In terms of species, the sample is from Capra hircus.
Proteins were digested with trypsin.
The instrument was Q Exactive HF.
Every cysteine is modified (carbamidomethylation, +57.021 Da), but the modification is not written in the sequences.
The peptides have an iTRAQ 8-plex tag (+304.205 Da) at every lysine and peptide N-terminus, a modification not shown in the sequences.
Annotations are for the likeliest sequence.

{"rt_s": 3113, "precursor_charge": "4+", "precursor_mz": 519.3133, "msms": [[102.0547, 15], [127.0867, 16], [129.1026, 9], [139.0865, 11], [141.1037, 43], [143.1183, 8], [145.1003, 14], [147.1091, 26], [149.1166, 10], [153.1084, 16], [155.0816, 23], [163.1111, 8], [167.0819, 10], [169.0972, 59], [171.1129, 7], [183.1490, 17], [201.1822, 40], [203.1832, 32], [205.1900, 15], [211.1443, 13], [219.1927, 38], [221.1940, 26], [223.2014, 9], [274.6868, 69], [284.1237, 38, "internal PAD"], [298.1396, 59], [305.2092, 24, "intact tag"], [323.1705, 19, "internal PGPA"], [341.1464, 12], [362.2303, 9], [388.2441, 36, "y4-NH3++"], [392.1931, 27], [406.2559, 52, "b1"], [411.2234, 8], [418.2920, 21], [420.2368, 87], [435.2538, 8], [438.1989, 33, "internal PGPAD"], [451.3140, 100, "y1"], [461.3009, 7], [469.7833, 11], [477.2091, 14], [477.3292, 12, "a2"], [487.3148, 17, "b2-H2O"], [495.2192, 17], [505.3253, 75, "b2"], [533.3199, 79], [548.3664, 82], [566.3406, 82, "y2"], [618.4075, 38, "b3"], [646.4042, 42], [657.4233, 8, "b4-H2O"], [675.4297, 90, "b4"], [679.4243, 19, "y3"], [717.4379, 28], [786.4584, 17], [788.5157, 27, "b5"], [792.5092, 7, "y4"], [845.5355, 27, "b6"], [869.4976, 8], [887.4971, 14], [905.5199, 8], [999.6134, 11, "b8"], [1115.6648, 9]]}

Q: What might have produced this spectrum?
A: TVLGIGPGPADLIDK
Match confidence: 99%
Other possibilities: none close

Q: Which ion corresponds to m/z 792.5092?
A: At m/z 792.5092: y4, corresponding to the last 4 residues (LIDK), charge 1+.

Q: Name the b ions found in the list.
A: b1, b2, b3, b4, b5, b6 and b8.

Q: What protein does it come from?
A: Peptidyl-tRNA hydrolase 2, mitochondrial (PTRH2, A0A452E2A9), residues 157 to 171.